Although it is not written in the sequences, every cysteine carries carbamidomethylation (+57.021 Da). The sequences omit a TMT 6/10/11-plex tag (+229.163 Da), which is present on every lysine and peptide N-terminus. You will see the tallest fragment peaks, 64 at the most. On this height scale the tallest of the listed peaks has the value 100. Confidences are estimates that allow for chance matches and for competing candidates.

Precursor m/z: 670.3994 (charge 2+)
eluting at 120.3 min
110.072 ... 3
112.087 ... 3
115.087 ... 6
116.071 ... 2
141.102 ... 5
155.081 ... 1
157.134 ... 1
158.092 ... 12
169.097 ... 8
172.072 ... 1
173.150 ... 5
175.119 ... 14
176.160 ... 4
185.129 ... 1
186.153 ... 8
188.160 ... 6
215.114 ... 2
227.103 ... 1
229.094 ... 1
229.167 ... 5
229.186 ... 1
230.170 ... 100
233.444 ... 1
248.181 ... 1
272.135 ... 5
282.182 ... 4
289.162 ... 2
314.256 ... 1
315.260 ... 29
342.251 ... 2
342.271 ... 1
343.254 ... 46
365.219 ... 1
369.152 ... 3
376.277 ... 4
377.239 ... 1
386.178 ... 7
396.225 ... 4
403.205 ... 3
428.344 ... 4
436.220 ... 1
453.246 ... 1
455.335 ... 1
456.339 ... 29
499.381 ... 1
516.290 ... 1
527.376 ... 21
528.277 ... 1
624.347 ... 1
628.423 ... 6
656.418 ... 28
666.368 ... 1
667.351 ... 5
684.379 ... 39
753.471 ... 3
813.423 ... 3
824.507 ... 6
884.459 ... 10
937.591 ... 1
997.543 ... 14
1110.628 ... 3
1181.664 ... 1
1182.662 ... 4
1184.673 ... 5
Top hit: LLAEPALNGGR - high
Calculated monoisotopic mass: 1338.7822 Da
Precursor mass error: +1.5 ppm
Share of listed intensity explained: 84%
Bonds covered: 9 of 10
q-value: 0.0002
Protein: Ferredoxin--nitrite reductase, chloroplastic (EHUX00137_LOCUS34671, A0A7S3T9R2)
Location: 312-322
Species: Emiliania huxleyi
Observed mass: 1338.784 Da
Order taken from the database: none
Interpreted peaks:
m/z 112.087: imm R-NH3
m/z 141.102: int. PA-CO
m/z 157.134: int. LA-CO
m/z 158.092: y1-NH3
m/z 169.097: int. PA
m/z 172.072: int. NG
m/z 175.119: y1
m/z 185.129: int. LA
m/z 215.114: y2-NH3
m/z 227.103: int. EP
m/z 229.094: int. NGG
m/z 230.170: intact tag
m/z 272.135: y3-NH3
m/z 282.182: int. PAL
m/z 289.162: y3
m/z 315.260: a1
m/z 343.254: b1
m/z 386.178: y4-NH3
m/z 396.225: int. PALN
m/z 403.205: y4
m/z 428.344: a2
m/z 453.246: int. PALNG
m/z 456.339: b2
m/z 499.381: a3
m/z 516.290: y5
m/z 527.376: b3
m/z 628.423: a4
m/z 656.418: b4
m/z 667.351: y7-NH3
m/z 684.379: y7
m/z 753.471: b5
m/z 813.423: y8
m/z 824.507: b6
m/z 884.459: y9
m/z 937.591: b7
m/z 997.543: y10

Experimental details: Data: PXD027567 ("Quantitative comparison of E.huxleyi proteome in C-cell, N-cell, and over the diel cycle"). The origin of the sample is Emiliania huxleyi. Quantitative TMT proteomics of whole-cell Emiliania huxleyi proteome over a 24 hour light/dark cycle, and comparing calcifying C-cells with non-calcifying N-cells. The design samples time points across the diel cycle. Digestion of the proteins employed trypsin. Fragmentation by HCD; spectra measured on Q Exactive HF.